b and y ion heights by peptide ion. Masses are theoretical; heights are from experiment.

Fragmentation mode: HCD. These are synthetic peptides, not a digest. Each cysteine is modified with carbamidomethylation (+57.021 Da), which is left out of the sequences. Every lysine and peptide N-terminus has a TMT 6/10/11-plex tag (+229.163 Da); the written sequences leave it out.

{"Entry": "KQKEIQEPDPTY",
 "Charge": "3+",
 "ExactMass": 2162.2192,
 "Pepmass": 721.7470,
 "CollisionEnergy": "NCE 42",
 "mz": [182.081, 283.129, 294.218, 358.247, 380.182, 495.209, 536.876, 601.397, 657.939, 715.487, 721.969, 786.490, 835.016, 892.530, 1072.745, 1201.787, 1314.871],
 "ab": [26, 38, 4, 7, 26, 2, 12, 100, 39, 11, 67, 38, 4, 38, 4, 6, 3],
 "label": ["y1", "y2", "b1^2", "b2^2", "y3", "y4", "b3^2", "b4^2", "b5^2", "b2", "b6^2", "b7^2", "b8^2", "b9^2", "b3", "b4", "b5"]}

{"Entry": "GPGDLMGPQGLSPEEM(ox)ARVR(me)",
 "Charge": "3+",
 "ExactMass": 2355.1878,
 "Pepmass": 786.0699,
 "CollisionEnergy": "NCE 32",
 "mz": [189.135, 258.174, 287.192, 288.203, 331.692, 396.213, 509.261, 552.777, 556.293, 669.377, 750.385, 778.896, 800.417, 857.439, 900.958, 954.492, 1017.515, 1035.509, 1082.550, 1084.537, 1139.572, 1252.656, 1339.688],
 "ab": [50, 8, 22, 9, 14, 20, 17, 13, 100, 32, 26, 12, 70, 67, 44, 11, 10, 12, 10, 9, 12, 8, 10],
 "label": ["y1", "y4^2", "b1", "y2", "y5^2", "y6^2", "y8^2", "y9^2", "b4", "b5", "y13^2", "y14^2", "b6", "b7", "y16^2", "b8", "y8", "y19^2", "b9", "b19^2", "b10", "b11", "b12"]}

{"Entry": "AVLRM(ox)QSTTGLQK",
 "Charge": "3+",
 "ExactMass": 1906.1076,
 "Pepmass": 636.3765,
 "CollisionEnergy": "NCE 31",
 "mz": [301.207, 335.234, 376.276, 504.334, 617.345, 674.440, 766.427, 775.488, 803.961],
 "ab": [25, 25, 100, 75, 25, 75, 50, 50, 25],
 "label": ["b1", "b4^2", "y1", "y2", "b9^2", "y4", "b12^2", "y5", "y12^2"]}

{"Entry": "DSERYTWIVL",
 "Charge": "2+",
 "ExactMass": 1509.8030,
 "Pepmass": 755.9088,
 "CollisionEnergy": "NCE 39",
 "mz": [132.102, 231.170, 345.197, 432.229, 440.722, 491.246, 561.272, 584.285, 640.827, 690.361, 717.373, 880.436, 950.546, 981.484, 1166.620, 1280.647],
 "ab": [11, 26, 50, 13, 7, 44, 40, 100, 66, 21, 4, 2, 6, 10, 20, 6],
 "label": ["y1", "y2", "b1", "b2", "b5^2", "b6^2", "b3", "b7^2", "b8^2", "b9^2", "b4", "b5", "y7", "b6", "y9", "b8"]}

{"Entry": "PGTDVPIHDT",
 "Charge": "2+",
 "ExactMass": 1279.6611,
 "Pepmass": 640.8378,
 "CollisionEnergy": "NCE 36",
 "mz": [120.066, 372.151, 485.292, 523.795, 581.309, 582.288, 600.319, 681.357, 699.387, 796.440, 909.524],
 "ab": [2, 49, 4, 6, 13, 13, 100, 5, 88, 30, 70],
 "label": ["y1", "y3", "b3", "b8^2", "b9^2", "y5", "b4", "y6", "b5", "b6", "b7"]}

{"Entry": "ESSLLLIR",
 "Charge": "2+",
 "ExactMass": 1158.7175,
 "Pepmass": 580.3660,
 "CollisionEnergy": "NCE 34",
 "mz": [175.119, 288.203, 359.213, 401.287, 446.245, 514.371, 533.277, 627.455, 646.361, 714.487, 759.445, 801.519, 872.529, 985.613],
 "ab": [100, 7, 20, 6, 6, 4, 12, 5, 47, 7, 92, 28, 87, 26],
 "label": ["y1", "y2", "b1", "y3", "b2", "y4", "b3", "y5", "b4", "y6", "b5", "y7", "b6", "b7"]}

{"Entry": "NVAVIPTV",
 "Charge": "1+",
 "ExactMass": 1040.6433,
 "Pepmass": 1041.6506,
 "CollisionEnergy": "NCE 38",
 "mz": [219.134, 316.187, 344.213, 443.282, 514.319, 613.387, 726.471],
 "ab": [1, 3, 25, 33, 100, 65, 9],
 "label": ["y2", "y3", "b1", "b2", "b3", "b4", "b5"]}

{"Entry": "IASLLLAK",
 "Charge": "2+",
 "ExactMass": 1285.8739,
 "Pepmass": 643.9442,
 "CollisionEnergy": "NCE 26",
 "mz": [343.254, 376.276, 414.291, 447.313, 501.323, 560.397, 614.407, 673.481, 727.492, 786.565, 840.576, 873.597, 911.613, 944.634],
 "ab": [94, 54, 40, 75, 25, 77, 62, 64, 82, 21, 74, 47, 43, 100],
 "label": ["b1", "y1", "b2", "y2", "b3", "y3", "b4", "y4", "b5", "y5", "b6", "y6", "b7", "y7"]}

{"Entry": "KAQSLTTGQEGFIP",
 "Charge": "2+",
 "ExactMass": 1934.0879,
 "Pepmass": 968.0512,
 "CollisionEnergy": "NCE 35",
 "mz": [116.071, 229.155, 587.428, 594.871, 623.382, 658.465, 687.411, 751.933, 780.443, 786.524, 853.978, 873.556, 910.520, 986.640, 1087.688, 1188.735, 1245.757, 1373.815, 1502.858, 1559.879, 1706.948],
 "ab": [5, 4, 5, 13, 14, 3, 36, 41, 100, 5, 26, 5, 3, 9, 8, 5, 4, 3, 2, 2, 1],
 "label": ["y1", "y2", "b1", "b7^2", "b8^2", "b2", "b9^2", "b10^2", "b11^2", "b3", "b12^2", "b4", "b13^2", "b5", "b6", "b7", "b8", "b9", "b10", "b11", "b12"]}

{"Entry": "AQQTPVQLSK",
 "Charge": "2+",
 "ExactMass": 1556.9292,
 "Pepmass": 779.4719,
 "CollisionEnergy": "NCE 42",
 "mz": [301.207, 376.276, 402.263, 429.266, 450.789, 463.308, 557.324, 576.392, 629.372, 658.372, 704.450, 755.425, 803.519, 854.493, 900.572, 982.552, 1001.619, 1095.636, 1129.678, 1182.668, 1257.736],
 "ab": [92, 49, 3, 100, 2, 69, 96, 40, 2, 68, 33, 3, 5, 14, 54, 13, 9, 3, 2, 3, 2],
 "label": ["b1", "y1", "y5^2", "b2", "y6^2", "y2", "b3", "y3", "y9^2", "b4", "y4", "b5", "y5", "b6", "y6", "b7", "y7", "b8", "y8", "b9", "y9"]}

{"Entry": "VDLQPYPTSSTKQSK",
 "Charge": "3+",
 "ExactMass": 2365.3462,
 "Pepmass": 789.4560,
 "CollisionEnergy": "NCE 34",
 "mz": [329.239, 376.276, 444.266, 463.308, 474.816, 525.340, 557.350, 568.856, 591.366, 612.372, 662.895, 685.408, 711.422, 782.461, 792.953, 841.480, 905.509, 945.524, 948.624, 952.530, 962.051, 1019.565, 1049.672, 1136.704, 1223.736, 1324.784, 1421.836, 1681.953],
 "ab": [23, 9, 88, 13, 5, 6, 43, 7, 12, 9, 2, 100, 75, 6, 9, 64, 4, 16, 3, 3, 6, 7, 2, 4, 4, 2, 8, 2],
 "label": ["b1", "y1", "b2", "y2", "y4^2", "y5^2", "b3", "y6^2", "y3", "y7^2", "y8^2", "b4", "y9^2", "b5", "y10^2", "y11^2", "y12^2", "b6", "y4", "b13^2", "y13^2", "y14^2", "y5", "y6", "y7", "y8", "y9", "y11"]}

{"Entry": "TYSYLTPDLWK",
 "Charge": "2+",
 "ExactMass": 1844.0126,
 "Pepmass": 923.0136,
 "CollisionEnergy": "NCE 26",
 "mz": [331.218, 376.276, 494.281, 562.355, 581.313, 675.439, 744.377, 857.461, 887.519, 958.508, 988.567, 1101.651, 1170.588, 1264.714, 1283.672, 1351.746, 1469.751, 1514.809],
 "ab": [24, 68, 26, 26, 22, 91, 36, 58, 100, 98, 46, 23, 66, 19, 16, 20, 12, 10],
 "label": ["b1", "y1", "b2", "y2", "b3", "y3", "b4", "b5", "y5", "b6", "y6", "y7", "b8", "y8", "b9", "y9", "b10", "y10"]}

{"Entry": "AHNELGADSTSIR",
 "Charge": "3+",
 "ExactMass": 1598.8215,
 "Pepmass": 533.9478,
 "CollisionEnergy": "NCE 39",
 "mz": [175.119, 219.637, 276.658, 288.203, 301.207, 341.180, 397.722, 426.232, 438.266, 461.751, 476.283, 552.309, 563.315, 678.342, 681.352, 749.379, 794.436, 806.400, 851.457, 919.484, 1048.527],
 "ab": [16, 21, 100, 3, 18, 96, 8, 9, 61, 1, 6, 16, 38, 19, 14, 12, 1, 62, 1, 14, 2],
 "label": ["y1", "b2^2", "b3^2", "y2", "b1", "b4^2", "b5^2", "b6^2", "b2", "b7^2", "y4", "b3", "y5", "y6", "b4", "y7", "b5", "y8", "b6", "y9", "y10"]}

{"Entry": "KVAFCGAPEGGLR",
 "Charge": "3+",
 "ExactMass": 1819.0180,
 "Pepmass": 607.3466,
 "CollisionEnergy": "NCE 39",
 "mz": [175.119, 288.203, 294.218, 314.674, 343.752, 345.224, 379.270, 402.246, 452.805, 531.289, 532.820, 561.331, 587.428, 596.849, 628.341, 686.497, 699.378, 709.897, 738.408, 756.400, 757.534, 766.918, 823.460, 904.602, 916.431, 1063.499, 1121.654, 1134.536, 1192.691, 1233.604],
 "ab": [86, 5, 74, 8, 61, 5, 88, 100, 34, 22, 56, 95, 37, 56, 69, 17, 14, 4, 4, 51, 17, 4, 3, 12, 38, 31, 9, 34, 12, 25],
 "label": ["y1", "y2", "b1^2", "y6^2", "b2^2", "y3", "b3^2", "y4", "b4^2", "y5", "b5^2", "b6^2", "b1", "b7^2", "y6", "b2", "y7", "b9^2", "b10^2", "y8", "b3", "b11^2", "b12^2", "b4", "y9", "y10", "b6", "y11", "b7", "y12"]}